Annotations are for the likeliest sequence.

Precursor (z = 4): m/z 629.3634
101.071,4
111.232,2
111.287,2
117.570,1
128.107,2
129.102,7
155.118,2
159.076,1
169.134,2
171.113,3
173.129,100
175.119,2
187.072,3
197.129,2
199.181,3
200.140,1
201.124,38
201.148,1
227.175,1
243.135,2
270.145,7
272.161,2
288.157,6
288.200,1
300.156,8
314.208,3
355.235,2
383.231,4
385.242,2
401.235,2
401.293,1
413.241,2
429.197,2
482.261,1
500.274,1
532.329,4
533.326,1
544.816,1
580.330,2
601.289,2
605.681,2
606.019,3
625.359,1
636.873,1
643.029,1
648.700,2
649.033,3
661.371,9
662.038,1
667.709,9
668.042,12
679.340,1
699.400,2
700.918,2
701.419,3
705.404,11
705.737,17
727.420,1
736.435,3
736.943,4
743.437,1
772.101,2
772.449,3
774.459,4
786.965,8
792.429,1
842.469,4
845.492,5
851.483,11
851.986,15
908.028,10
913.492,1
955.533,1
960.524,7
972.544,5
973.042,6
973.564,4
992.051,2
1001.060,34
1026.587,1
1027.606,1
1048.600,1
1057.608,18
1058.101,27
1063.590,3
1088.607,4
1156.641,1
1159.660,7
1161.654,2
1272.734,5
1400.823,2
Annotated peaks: 159.076 = int GE-28; 171.113 = int IG; 173.129 = a2; 175.119 = y1; 187.072 = int GE; 199.181 = int II-28; 200.140 = int AK; 201.124 = b2; 201.148 = y3(2+); 227.175 = int II; 243.135 = int EI; 270.145 = b3-18; 288.157 = b3; 288.200 = y2; 300.156 = int IGE; 314.208 = int SII; 383.231 = b4-18; 401.235 = b4; 401.293 = y3; 413.241 = int IIGE; 429.197 = int GEIE; 532.329 = y4; 544.816 = y9(2+); 580.330 = y10(2+); 605.681 = y16(3+); 606.019 = y16(3+) M+1; 636.873 = y11(2+); 648.700 = y17(3+); 649.033 = y17(3+) M+1; 661.371 = y5; 667.709 = y18(3+); 668.042 = y18(3+) M+1; 700.918 = y12(2+); 701.419 = y12(2+) M+1; 705.404 = y19(3+); 705.737 = y19(3+) M+1; 727.420 = y13-18(2+); 736.435 = y13(2+); 736.943 = y13(2+) M+1; 772.101 = y21(3+); 774.459 = y6; 786.965 = y14(2+); 842.469 = y15-18(2+); 845.492 = y7; 851.483 = y15(2+); 851.986 = y15(2+) M+1; 908.028 = y16(2+); 960.524 = y8; 972.544 = y17(2+); 973.042 = y17(2+) M+1; 992.051 = b19(2+); 1001.060 = y18(2+); 1048.600 = y19-18(2+); 1057.608 = y19(2+); 1058.101 = y19(2+) M+1; 1088.607 = y9; 1159.660 = y10; 1161.654 = b22-18(2+); 1272.734 = y11; 1400.823 = y12
Likeliest peptide: TVSIIGEIETAKIAKDAIEMLLR
Confidence: very high
Modifications: none | Elemental formula: C111H196N28O35S | Mass error: +4.2 ppm | Bond coverage: 21 of 22 | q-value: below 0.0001 | Neutral mass: 2513.424 Da | Residues whose order the peaks leave open: T1-V2

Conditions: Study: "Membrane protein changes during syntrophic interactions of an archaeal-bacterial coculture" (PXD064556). Species listed for the study: Nitratidesulfovibrio vulgaris str. Hildenborough and Methanococcus maripaludis S2. Recorded for this sample: treatment: monoculture; material: whole cells; medium: CCMA medium, anaerobic, 37 °C; time: stationary phase. The protease here was trypsin. Mass spectrometer: Orbitrap Exploris 480. Fragmentation method: HCD.